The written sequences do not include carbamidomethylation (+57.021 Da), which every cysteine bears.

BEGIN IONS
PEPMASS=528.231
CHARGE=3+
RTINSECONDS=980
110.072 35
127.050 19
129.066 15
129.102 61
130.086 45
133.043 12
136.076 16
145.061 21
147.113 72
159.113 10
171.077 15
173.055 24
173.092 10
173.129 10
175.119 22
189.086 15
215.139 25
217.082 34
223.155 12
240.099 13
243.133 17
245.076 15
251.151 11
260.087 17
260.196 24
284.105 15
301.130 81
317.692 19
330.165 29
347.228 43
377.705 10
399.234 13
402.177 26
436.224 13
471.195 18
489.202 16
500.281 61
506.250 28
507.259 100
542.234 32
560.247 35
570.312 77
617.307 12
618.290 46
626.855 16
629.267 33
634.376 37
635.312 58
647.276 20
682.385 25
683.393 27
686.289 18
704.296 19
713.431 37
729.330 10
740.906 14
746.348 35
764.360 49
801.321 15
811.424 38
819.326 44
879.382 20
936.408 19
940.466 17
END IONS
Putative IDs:
* YHTSASGDEQCSLK | 0.99
PTMs: only the fixed ones; Elemental formula: C64H99N19O26S; Backbone bonds with an ion: 11 of 13; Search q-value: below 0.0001; Protein's organism: Nasonia vitripennis
Peak annotations: 110.072 = Imm-H | 127.050 = SG-H2O internal | 129.102 = y1-H2O | 130.086 = y1-NH3 | 133.043 = Imm-C(cam) | 136.076 = Imm-Y | 145.061 = SG internal | 147.113 = y1 | 171.077 = TS-H2O internal | 173.055 = GD internal | 189.086 = TS internal | 217.082 = DE-CO internal | 245.076 = DE internal | 260.087 = SGD internal | 260.196 = y2 | 301.130 = b2 | 347.228 = y3 | 402.177 = b3 | 471.195 = b4-H2O | 507.259 = y4 | 542.234 = b5-H2O | 560.247 = b5 | 617.307 = y5-H2O | 618.290 = y5-NH3 | 629.267 = b6-H2O | 635.312 = y5 | 647.276 = b6 | 686.289 = b7-H2O | 704.296 = b7 | 746.348 = y6-H2O | 764.360 = y6 | 801.321 = b8-H2O | 819.326 = b8 | 879.382 = y7 | 936.408 = y8

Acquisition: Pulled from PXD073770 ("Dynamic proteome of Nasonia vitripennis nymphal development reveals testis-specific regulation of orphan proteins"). Taxon: Nasonia vitripennis. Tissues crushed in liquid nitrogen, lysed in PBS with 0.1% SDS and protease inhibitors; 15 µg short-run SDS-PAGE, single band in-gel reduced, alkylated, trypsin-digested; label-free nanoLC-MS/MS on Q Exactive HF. Peptides were produced with trypsin as the protease. The instrument in this experiment was Q Exactive HF.